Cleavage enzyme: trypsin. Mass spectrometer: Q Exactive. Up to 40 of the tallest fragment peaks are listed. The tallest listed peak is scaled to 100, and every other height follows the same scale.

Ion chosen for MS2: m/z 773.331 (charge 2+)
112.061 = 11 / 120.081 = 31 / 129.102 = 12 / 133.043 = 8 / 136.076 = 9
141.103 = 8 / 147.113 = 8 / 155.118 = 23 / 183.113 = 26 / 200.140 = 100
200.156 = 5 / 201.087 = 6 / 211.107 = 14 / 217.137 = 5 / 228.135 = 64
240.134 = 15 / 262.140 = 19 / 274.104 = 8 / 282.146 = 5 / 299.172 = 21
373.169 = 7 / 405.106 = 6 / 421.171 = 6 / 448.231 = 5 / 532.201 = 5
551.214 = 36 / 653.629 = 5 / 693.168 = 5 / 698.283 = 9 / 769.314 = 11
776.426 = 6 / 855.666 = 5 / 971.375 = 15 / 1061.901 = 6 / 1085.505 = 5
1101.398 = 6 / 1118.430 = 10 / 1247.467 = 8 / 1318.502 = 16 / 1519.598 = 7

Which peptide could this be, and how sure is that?
NLAEFSDAFC(cam)EDK - 0.99

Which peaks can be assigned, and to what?
m/z 200.140: a2+
m/z 228.135: b2+
m/z 551.214: y4+
m/z 120.081: imm F
m/z 299.172: b3+
m/z 262.140: y2+
m/z 971.375: y8+
m/z 211.107: b2-NH3+
m/z 129.102: y1-H2O+
m/z 769.314: y6+
m/z 1118.430: y9+
m/z 698.283: y5+
m/z 1247.467: y10+
m/z 147.113: y1+
m/z 274.104: internal SDA
m/z 133.043: imm C(cam)
m/z 373.169: y3-H2O+
m/z 405.106: internal C(cam)ED
m/z 421.171: internal FSDA
m/z 201.087: internal AE
m/z 282.146: b3-NH3+